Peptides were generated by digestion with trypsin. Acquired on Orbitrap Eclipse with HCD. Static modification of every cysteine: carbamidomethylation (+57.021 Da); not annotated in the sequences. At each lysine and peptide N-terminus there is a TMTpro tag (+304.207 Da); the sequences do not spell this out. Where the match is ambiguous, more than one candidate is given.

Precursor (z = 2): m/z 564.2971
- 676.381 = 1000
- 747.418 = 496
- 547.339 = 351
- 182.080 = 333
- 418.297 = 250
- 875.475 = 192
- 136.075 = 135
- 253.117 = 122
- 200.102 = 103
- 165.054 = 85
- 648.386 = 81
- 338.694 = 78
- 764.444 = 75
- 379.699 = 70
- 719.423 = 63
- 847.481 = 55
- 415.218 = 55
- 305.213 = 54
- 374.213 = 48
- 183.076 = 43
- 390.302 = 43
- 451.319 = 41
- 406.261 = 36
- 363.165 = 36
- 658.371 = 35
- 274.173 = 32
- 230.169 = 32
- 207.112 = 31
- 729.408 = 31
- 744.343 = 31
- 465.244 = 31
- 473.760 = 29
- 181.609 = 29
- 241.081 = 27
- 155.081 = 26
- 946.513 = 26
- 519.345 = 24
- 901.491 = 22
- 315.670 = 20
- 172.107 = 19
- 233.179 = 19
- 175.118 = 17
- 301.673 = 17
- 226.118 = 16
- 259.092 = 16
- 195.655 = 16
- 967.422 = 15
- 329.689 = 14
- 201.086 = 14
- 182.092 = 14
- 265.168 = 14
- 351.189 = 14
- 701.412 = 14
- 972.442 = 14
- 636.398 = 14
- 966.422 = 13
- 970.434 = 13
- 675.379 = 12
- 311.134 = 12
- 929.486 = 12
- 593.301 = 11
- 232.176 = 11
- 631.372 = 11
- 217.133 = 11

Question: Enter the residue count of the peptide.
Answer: 7 residues long.

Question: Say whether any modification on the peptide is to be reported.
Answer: No reportable modification.

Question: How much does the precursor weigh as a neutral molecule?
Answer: 1126.580 Da; that is (m/z − 1.00728) times 2.

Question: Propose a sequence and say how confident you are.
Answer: LEEAQAY - high, 99%

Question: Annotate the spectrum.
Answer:
- imm(Y), 136.075
- internal-AQ-28, 172.107
- y1, 182.080
- internal-EA-18, 183.076
- internal-AQ, 200.102
- internal-EA, 201.086
- internal-EE-18, 241.081
- y2, 253.117
- internal-EE, 259.092
- tag ion, 305.213
- y3-18, 363.165
- a1, 390.302
- b1, 418.297
- a2, 519.345
- b2, 547.339
- a3, 648.386
- b3-18, 658.371
- b3, 676.381
- a4, 719.423
- b4-18, 729.408
- b4, 747.418
- a5, 847.481
- b5, 875.475
- b6-17, 929.486
- b6, 946.513

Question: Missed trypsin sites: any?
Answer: None were missed.

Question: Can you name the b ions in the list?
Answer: b1, b2, b3, b4, b5 and b6.

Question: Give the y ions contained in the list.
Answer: y1 and y2.